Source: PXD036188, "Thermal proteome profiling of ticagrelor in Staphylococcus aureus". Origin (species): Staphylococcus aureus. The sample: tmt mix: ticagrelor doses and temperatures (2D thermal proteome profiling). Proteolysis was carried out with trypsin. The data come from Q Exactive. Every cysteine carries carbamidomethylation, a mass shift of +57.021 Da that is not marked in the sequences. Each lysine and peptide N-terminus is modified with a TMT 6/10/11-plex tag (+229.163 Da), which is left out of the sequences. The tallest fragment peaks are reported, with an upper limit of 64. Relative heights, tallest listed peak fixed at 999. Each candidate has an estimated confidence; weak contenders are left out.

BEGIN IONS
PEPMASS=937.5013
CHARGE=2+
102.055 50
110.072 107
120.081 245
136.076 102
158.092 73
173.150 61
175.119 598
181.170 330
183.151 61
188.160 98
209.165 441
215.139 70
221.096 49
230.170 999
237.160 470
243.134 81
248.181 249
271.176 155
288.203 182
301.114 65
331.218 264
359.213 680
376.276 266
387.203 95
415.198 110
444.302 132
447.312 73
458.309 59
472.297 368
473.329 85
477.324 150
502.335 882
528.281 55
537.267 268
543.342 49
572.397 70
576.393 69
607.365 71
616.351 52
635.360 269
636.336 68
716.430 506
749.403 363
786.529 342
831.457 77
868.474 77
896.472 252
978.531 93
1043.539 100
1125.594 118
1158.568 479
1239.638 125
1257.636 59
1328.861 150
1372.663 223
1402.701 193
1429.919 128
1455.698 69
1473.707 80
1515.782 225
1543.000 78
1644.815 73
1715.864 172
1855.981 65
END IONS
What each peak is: y(1) = 175.119 | y(2) = 288.203 | y(4) = 502.335 | y(6) = 716.430 | y(7) = 831.457 | y(8) = 978.531 | y(9) = 1125.594 | y(10) = 1239.638 | y(11) = 1402.701 | y(12) = 1515.782 | b(1) = 359.213 | b(2) = 472.297 | b(3) = 635.360 | b(4) = 749.403 | b(5) = 896.472 | b(6) = 1043.539 | b(7) = 1158.568 | b(8) = 1257.636 | b(9) = 1372.663 | b(10) = 1473.707 | y(1)-NH3 = 158.092 | y(2)-NH3 = 271.176 | b(10)-H2O = 1455.698 | a(1) = 331.218 | a(2) = 444.302 | a(3) = 607.365 | a(5) = 868.474 | internal TI = 215.139 | imm. E = 102.055 | imm. F = 120.081 | imm. Y = 136.076 | tag ion = 230.170
Best candidate: ELYNFFDVDTIIR
Match probability: 99%
Chemical formula: C85[13C]4H133N18[15N]O25
Calculated monoisotopic mass: 1872.9825 Da
Precursor error: +3.0 ppm
Matched intensity: 65%
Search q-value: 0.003
Measured neutral mass: 1872.988 Da
Termini: one end was not made by the enzyme